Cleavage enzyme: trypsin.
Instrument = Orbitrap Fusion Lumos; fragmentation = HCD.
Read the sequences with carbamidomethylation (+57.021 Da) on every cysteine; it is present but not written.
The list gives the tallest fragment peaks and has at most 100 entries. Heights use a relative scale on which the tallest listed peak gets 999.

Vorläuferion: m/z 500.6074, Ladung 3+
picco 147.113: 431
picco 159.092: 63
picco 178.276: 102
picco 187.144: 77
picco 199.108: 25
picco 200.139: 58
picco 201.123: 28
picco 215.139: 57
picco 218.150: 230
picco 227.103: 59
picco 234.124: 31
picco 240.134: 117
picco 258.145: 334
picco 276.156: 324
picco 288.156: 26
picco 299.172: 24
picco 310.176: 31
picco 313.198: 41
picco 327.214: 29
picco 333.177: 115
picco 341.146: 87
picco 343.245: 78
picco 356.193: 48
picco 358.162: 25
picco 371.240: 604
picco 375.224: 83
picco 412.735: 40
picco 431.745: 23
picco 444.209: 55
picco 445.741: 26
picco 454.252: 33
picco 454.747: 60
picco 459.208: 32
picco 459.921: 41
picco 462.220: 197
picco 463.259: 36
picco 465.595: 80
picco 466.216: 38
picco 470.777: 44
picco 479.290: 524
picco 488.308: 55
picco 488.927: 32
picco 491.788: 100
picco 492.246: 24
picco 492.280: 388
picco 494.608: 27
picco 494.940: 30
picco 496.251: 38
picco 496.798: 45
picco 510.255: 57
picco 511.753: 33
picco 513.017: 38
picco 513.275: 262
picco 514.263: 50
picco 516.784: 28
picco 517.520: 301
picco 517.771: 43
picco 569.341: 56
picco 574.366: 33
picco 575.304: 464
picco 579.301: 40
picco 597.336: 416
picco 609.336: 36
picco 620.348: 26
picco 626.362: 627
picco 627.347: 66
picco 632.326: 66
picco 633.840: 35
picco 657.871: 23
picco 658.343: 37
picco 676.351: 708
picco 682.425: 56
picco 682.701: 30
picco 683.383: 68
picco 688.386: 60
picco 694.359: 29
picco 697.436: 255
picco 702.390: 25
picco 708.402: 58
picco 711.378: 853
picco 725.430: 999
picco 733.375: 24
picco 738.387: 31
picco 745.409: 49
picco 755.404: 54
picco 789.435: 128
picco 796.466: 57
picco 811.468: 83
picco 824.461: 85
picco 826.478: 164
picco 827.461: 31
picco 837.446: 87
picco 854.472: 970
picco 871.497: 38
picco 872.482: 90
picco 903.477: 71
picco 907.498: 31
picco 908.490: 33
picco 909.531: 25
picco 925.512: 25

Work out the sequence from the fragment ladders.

Precursor (3+) at m/z 500.6074: neutral mass 1498.800 Da.

y series read C-terminus first; origin at water plus a proton (19.018):
y1 147.113: +128.095 = K
y2 218.150: +71.037 = A
y3 333.177: +115.027 = D
y4 462.220: +129.043 = E
y5 575.304: +113.084 = L/I
y6 676.351: +101.047 = T
y7 789.435: +113.084 = L/I
y8 903.477: +114.042 = N
Subtracting the last y ion from MH+: 596.33 = an unresolved gap

For the b series, read from the N-terminus and start from a proton (1.007):
b? 371.240: +370.233 = an unresolved gap
b? 597.336: +226.096 = a gap, perhaps E + P
b? 711.378: +114.042 = N
b? 824.461: +113.083 = L/I
b? 925.512: +101.051 = T

Partial sequence: {370.233}{226.096}NLTLEDAK. L is written for L/I.

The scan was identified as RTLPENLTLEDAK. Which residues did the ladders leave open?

370.233: RTL, 370.233 by calculation
226.096: PE, 226.095 by calculation
The peptide's calculated mass is 1498.799 Da.

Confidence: 99%
Ions assigned: y1 at 147.11 | y2-H2O at 200.14 | y2-NH3 at 201.12 | y2 at 218.15 | y5++ at 288.16 | b5++ at 299.17 | y3 at 333.18 | PEN internal at 341.15 | a3 at 343.25 | b6++ at 356.19 | LED internal at 358.16 | b3 at 371.24 | b7++ at 412.74 | y4-H2O at 444.21 | b8-H2O++ at 454.25 | b8-NH3++ at 454.75 | TLED internal at 459.21 | y4 at 462.22 | b8++ at 463.26 | precursor-H2O+++ at 494.61 | precursor-H2O+++ isotope at 494.94 | a5 at 569.34 | y5 at 575.30 | b5 at 597.34 | y6-H2O at 658.34 | y6 at 676.35 | a6 at 683.38 | b6-NH3 at 694.36 | b6 at 711.38 | y7 at 789.44 | a7 at 796.47 | b7 at 824.46 | y8 at 903.48 | b8-H2O at 907.50 | b8-NH3 at 908.49 | b8 at 925.51